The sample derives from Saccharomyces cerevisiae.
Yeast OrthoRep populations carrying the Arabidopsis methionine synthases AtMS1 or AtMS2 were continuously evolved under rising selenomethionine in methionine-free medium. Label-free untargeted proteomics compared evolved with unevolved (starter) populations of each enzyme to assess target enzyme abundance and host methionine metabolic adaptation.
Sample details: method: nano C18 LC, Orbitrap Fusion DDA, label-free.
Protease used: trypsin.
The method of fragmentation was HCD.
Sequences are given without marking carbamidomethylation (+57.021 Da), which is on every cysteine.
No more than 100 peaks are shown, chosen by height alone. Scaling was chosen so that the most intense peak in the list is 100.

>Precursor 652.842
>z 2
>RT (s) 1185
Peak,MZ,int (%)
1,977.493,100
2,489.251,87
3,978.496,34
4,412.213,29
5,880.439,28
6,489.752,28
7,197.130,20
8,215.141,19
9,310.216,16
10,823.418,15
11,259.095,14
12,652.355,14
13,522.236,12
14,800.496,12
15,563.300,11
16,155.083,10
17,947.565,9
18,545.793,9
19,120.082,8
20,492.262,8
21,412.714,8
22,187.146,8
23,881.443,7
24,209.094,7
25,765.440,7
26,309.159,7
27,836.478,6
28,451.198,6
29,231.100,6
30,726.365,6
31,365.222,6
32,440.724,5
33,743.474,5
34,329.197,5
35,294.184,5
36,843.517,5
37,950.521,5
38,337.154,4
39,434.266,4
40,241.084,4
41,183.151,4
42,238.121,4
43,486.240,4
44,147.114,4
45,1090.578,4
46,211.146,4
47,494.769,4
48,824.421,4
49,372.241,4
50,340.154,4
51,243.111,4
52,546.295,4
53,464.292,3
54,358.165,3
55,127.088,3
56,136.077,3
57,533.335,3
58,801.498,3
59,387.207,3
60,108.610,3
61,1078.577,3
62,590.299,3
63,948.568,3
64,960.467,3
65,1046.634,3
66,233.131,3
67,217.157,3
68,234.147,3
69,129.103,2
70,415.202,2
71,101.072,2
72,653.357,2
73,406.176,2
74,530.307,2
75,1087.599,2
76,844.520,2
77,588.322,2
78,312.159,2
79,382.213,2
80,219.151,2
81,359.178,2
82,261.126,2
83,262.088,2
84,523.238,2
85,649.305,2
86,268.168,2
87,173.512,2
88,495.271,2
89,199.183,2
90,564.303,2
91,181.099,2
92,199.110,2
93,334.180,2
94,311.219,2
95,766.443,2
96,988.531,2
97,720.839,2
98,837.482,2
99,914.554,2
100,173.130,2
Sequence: EPGANAIGMVAFK, probability 0.90
Explained intensity: 12%
Cleavages seen: 9 of 12
Organism: Saccharomyces cerevisiae
Peak identities: [(147.114, "y1"), (294.184, "y2"), (365.222, "y3"), (464.292, "y4"), (765.440, "y7"), (836.478, "y8"), (950.521, "y9"), (1078.577, "y11"), (588.322, "y12^2"), (129.103, "y1-18"), (209.094, "b2-18"), (337.154, "b4-18"), (451.198, "b5-18"), (522.236, "b6-18"), (199.110, "a2"), (120.082, "immonium F"), (523.238, "b6-18+i"), (766.443, "y7+i"), (837.482, "y8+i")]